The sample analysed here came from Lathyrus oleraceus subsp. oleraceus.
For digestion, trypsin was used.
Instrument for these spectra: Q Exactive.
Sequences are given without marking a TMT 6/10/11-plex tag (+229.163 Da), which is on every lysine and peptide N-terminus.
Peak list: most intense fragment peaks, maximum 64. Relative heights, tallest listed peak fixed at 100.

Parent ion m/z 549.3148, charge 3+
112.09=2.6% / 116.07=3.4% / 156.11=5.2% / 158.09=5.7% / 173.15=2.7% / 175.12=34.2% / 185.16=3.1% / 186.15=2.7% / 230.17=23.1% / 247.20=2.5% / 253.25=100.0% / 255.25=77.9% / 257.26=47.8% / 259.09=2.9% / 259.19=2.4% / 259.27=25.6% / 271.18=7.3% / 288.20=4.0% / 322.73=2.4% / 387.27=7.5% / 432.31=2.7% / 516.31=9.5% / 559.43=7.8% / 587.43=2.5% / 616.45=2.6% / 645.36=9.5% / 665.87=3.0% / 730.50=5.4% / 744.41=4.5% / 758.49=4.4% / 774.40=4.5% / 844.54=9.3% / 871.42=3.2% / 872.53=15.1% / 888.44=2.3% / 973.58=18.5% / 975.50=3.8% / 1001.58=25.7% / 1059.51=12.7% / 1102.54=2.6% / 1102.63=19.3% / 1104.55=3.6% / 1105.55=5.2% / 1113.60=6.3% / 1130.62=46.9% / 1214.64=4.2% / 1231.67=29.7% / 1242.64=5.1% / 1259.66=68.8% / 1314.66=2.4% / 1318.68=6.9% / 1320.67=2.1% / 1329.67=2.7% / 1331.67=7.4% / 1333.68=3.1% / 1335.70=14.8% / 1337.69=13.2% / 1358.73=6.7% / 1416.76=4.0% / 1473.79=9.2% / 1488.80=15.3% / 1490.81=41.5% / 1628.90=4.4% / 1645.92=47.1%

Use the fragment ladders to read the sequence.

For the precursor at m/z 549.3148 in charge state 3+, the neutral mass is 1644.923 Da.

The y ladder begins at 19.018 (water plus a proton) and is read from the C-terminus:
y1 175.12: +156.10 = R
y2 288.20: +113.08 = L/I
y3 387.27: +99.07 = V
y4 516.31: +129.04 = E
y5 645.36: +129.05 = E
y6 774.40: +129.04 = E
y7 888.44: +114.04 = N
y9 1059.51: +171.07 = tentatively G + N, order unknown
Step from the final y ion to the whole peptide (MH+): 586.42 = K(+229.16) with the terminal +229.16

b series, N-terminal end first, starting from the mass of a proton (1.007):
b1 587.43: +586.42 = K(+229.16) with the terminal +229.16
b3 758.49: +171.06 = tentatively G + N, order unknown
b4 872.53: +114.04 = N
b5 1001.58: +129.05 = E
b6 1130.62: +129.04 = E
b7 1259.66: +129.04 = E
b8 1358.73: +99.07 = V
From the last b ion to the whole peptide (MH+, less water): 269.19 = tentatively L/I + R, order unknown

Putting the steps together: K[171.06]NEEEVLR. This is not a full sequence. L stands for leucine or isoleucine, which have the same mass.

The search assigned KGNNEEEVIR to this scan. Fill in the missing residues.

Gap 171.06 -> GN (171.064)
The peptide's calculated mass is 1644.920 Da.

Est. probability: 0.99
Matched peaks: y1 = 175.12; y2 = 288.20; y3 = 387.27; y4 = 516.31; y5 = 645.36; y6 = 774.40; y7 = 888.44; y9 = 1059.51; b1 = 587.43; b2(2+) = 322.73; b3 = 758.49; b4 = 872.53; b5 = 1001.58; b6 = 1130.62; b7 = 1259.66; b8 = 1358.73; y1-NH3 = 158.09; y2-NH3 = 271.18; y7-NH3 = 871.42; b6-NH3 = 1113.60; b7-NH3 = 1242.64; a1 = 559.43; a2 = 616.45; a3 = 730.50; a4 = 844.54; a5 = 973.58; a6 = 1102.63; a7 = 1231.67; prec = 1645.92; imm(R-NH3) = 112.09; intact tag = 230.17